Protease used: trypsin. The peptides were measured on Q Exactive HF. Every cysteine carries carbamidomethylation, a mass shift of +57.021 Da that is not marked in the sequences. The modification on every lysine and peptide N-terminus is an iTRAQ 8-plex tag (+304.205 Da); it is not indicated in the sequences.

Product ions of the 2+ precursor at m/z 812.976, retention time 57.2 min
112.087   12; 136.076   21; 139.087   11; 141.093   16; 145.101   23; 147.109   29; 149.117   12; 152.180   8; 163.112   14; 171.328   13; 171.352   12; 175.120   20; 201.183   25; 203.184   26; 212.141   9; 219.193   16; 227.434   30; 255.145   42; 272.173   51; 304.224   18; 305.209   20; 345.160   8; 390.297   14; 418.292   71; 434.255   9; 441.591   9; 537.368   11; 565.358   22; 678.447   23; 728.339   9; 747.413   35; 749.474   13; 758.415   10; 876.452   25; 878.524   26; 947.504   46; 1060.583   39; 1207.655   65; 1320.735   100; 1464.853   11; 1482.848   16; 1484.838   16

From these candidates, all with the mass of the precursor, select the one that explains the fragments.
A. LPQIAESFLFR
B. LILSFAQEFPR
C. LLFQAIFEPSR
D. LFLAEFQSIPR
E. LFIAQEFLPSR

Option D.

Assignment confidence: 90%
Peak assignments:
| m/z | ion |
|---|---|
| 112.087 | imm(R-NH3) |
| 175.120 | y1 |
| 255.145 | y2-NH3 |
| 272.173 | y2 |
| 390.297 | a1 |
| 418.292 | b1 |
| 537.368 | a2 |
| 565.358 | b2 |
| 678.447 | b3 |
| 747.413 | y6 |
| 749.474 | b4 |
| 876.452 | y7 |
| 878.524 | b5 |
| 947.504 | y8 |
| 1060.583 | y9 |
| 1207.655 | y10 |